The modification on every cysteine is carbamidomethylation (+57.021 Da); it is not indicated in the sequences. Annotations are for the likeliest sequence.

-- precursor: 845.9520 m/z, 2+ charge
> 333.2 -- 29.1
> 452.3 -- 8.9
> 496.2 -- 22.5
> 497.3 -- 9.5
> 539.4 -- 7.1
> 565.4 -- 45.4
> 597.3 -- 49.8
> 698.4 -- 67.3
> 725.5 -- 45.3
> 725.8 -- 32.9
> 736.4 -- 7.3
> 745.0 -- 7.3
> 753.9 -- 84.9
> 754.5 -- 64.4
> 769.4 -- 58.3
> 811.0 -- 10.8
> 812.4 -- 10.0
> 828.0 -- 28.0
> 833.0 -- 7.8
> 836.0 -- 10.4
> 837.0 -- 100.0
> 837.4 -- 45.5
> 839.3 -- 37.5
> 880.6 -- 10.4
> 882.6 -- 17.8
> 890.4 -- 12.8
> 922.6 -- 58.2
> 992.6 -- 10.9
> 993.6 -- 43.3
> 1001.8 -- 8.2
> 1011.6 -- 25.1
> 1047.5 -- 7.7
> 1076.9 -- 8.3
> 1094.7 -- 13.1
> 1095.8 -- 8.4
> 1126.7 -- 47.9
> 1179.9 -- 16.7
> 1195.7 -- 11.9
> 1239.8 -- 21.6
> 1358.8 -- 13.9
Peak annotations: y6 = 698.4 | y7 +A = 769.4 | y8 +L = 882.6 | y9 +E = 1011.6 | y10 +D = 1126.7 | y11 +L = 1239.8 | y13++ +PI = 725.5 | y14++ +G = 753.9 | b5 = 452.3 | b6 +L = 565.4 | b9 +DEL = 922.6 | b10 +A = 993.6 | y14-H2O++ = 745.0 | parent-H2O++ = 837.0
Best hit: AIGPILDELADTYGDK - 98%
Mods: none | Molecular formula: C75H119N17O27 | Theoretical neutral mass: 1689.8461 Da | Precursor error: +25.6 ppm | Share of listed intensity explained: 56% | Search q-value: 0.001 | From protein: Thioredoxin (trx_2, A0A5K7ZY45) | Position in protein: 38-53 | Order not fixed by the main ion series: A1-I2, P4-I5, D11-K16

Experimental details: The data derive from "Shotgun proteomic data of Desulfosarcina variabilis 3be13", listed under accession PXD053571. Species of origin: Desulfosarcina variabilis str. Montpellier. Experimental condition: strain: 3be13; material: cell pellet. Enzyme: trypsin. The mass spectrometer used for acquisition was Bruker Daltonics amaZon series. MS2 resolution: low (0.5 m/z tolerance).